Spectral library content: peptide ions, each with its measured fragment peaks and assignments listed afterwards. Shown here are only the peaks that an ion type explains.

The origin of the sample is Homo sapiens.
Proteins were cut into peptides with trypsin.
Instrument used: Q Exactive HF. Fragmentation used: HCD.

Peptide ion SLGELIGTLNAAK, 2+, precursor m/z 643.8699
102.056 6 immonium E
129.103 12 y1-18
130.087 6 y1-17
147.113 9 y1
159.077 5 GT internal
173.129 100 a2
187.071 20 GE internal
199.182 11 LI-28 internal
201.124 40 b2
215.140 6 TL internal
218.150 6 y2
227.176 10 LI internal
240.135 5 b3-18
258.144 18 b3
289.186 5 y3
300.155 26 LGE internal
359.193 7 a4
369.179 11 b4-18
385.242 6 LIGT internal
387.188 21 b4
403.229 12 y4
413.239 5 LGEL internal
482.263 9 b5-18
516.313 8 y5
617.360 6 y6
674.384 79 y7
787.469 46 y8
900.553 22 y9
1086.615 30 y11
Est. probability: 99%

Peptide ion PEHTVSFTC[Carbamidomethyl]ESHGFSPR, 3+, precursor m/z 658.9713
102.055 11 immonium E
110.072 100 immonium H
120.081 20 immonium F
175.119 33 y1
239.114 26 HT internal
272.169 11 y2
350.677 18 y6^2
359.201 17 y3
563.295 67 y5
583.594 11 y15^3
589.252 12 y10^2
700.351 30 y6
706.305 30 y12^2
755.838 28 y13^2
787.382 27 y7
806.377 23 y14^2
865.895 21 y15-18^2
866.379 17 y15-17^2
874.892 32 y15^2
916.414 17 y8
1076.462 22 y9
1411.580 19 y12
Est. probability: 90%

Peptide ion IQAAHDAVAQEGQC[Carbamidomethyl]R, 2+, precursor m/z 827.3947
175.119 38 y1
242.150 76 b2
313.185 72 b3
520.231 48 y4
635.780 50 y11^2
706.818 40 y13^2
707.347 43 b7
777.330 28 y6
848.367 69 y7
947.439 40 y8
1018.474 66 y9
1133.508 100 y10
1270.543 47 y11
1412.613 31 y13
Est. probability: 99%

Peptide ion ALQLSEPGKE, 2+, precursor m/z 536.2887
101.071 61 immonium Q
102.055 12 immonium E
157.134 57 a2
185.129 26 b2
258.145 15 y2-18
276.154 16 y2
283.176 46 PGK internal
313.187 26 b3
430.230 100 y4
435.221 17 y8-18^2
646.303 20 y6
759.391 26 y7
870.421 13 y8-17
887.454 11 y8
Est. probability: 99%